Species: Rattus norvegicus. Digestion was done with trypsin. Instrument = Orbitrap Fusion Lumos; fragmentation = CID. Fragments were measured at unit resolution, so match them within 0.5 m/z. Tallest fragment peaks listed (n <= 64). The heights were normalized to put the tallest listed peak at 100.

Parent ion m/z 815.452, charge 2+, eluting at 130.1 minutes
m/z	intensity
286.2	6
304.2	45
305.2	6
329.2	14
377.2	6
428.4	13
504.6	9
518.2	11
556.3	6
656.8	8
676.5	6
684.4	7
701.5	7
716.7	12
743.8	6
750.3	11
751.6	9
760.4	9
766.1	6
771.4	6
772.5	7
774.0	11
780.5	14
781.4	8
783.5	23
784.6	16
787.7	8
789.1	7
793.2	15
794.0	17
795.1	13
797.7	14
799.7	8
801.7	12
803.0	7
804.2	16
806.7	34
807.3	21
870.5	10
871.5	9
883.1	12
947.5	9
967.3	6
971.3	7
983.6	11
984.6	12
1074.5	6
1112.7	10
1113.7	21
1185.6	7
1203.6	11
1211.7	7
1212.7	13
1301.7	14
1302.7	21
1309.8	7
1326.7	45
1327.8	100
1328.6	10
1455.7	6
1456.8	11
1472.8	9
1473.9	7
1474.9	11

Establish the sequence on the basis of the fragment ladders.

Taking the precursor at m/z 815.452 with its charge of 2+, we get a neutral mass of 1628.889 Da.

With water plus a proton (19.018) as the starting point, the y ladder from the C-terminus reads:
y2 304.2: +285.2 = maybe E + R, or V + W; order not shown
y4 518.2: +214.0 = maybe D + V, or L/I + T; order not shown
y6 760.4: +242.2 = maybe E + L/I, or N + Q; order not shown
y? 1074.5: +314.1 = maybe Q + W; order not shown
y? 1301.7: +227.2 = maybe A + R, or L/I + N, or Q + V; order not shown
Subtract the last y ion from the whole peptide (MH+): 328.2 = V with the terminal +229.16

b series, reading in from the N-terminus, initial value a proton (1.007):
b1 329.2: +328.2 = V with the terminal +229.16
b2 428.4: +99.2 = V
b3 556.3: +127.9 = Q
b4 684.4: +128.1 = Q
b5 771.4: +87.0 = S
b6 870.5: +99.1 = V
b7 983.6: +113.1 = L/I
b8 1112.7: +129.1 = E
b9 1211.7: +99.0 = V
b10 1326.7: +115.0 = D
b11 1455.7: +129.0 = E
Gap between the last b ion and the whole peptide (MH+, less water): 156.2 = R

The sequence assigned to this spectrum is [TMT6plex]-VVQQSVLEVDER, and its computed mass is 1628.894 Da. Caveat: nothing in these steps tells L from I.

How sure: 0.99
Annotated peaks:
- y2-H2O+, 286.2
- y2+, 304.2
- b1+, 329.2
- b2+, 428.4
- y4+, 518.2
- b3+, 556.3
- b4+, 684.4
- y6+, 760.4
- b5+, 771.4
- prec-H2O++, 806.7
- b6+, 870.5
- b7+, 983.6
- y9+, 1074.5
- b8+, 1112.7
- y10-NH3+, 1185.6
- b9+, 1211.7
- y11+, 1301.7
- b10-NH3+, 1309.8
- b10+, 1326.7
- b11+, 1455.7